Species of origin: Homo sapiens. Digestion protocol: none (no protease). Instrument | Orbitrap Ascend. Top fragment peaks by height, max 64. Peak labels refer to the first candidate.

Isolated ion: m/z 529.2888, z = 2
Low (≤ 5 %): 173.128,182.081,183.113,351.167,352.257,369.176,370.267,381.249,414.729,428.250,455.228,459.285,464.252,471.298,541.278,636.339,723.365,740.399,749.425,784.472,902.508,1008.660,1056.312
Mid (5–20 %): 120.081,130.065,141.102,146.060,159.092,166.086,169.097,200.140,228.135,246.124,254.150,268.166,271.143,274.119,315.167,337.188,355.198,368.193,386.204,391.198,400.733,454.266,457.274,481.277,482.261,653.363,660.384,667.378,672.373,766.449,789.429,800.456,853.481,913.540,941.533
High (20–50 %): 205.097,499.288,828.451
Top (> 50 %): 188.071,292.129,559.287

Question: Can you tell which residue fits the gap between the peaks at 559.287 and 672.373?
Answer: The spacing of 113.086 matches leucine or isoleucine (L/I), whose residue mass is 113.084.

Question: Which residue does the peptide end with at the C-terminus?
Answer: Tryptophan, W.

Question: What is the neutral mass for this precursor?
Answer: From (m/z − 1.00728) × 2 we get 1056.563 Da.

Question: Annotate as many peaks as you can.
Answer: 205.10 y(1)+ +W | 292.13 y(2)+ +S | 391.20 y(3)+ +V | 559.29 y(5)+ +PA | 672.37 y(6)+ +L | 386.20 b(4)+ | 499.29 b(5)+ +L | 667.38 b(7)+ +PA | 766.45 b(8)+ +V | 853.48 b(9)+ +S | 274.12 y(2)-H2O+ | 541.28 y(5)-H2O+ | 254.15 b(3)-H2O+ | 368.19 b(4)-H2O+ | 369.18 b(4)-NH3+ | 481.28 b(5)-H2O+ | 482.26 b(5)-NH3+ | 749.43 b(8)-NH3+ | 141.10 int PA-CO | 169.10 int PA | 200.14 int LN-CO | 228.14 int LN | 268.17 int PAV | 315.17 int SLN | 355.20 int PAVS | 381.25 int LPAV | 428.25 int SLNL | 159.09 immonium W

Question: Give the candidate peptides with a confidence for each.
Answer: ASLNLPAVSW - very strong

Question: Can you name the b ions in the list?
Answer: b4, b5, b7, b8 and b9.

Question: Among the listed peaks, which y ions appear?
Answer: y1, y2, y3, y5 and y6.

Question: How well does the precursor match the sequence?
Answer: The calculated m/z equals 529.2875; accordingly, the error equals +2.5 ppm.

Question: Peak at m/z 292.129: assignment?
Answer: At m/z 292.129: y(2)+, corresponding to the last 2 residues (SW), charge 1+.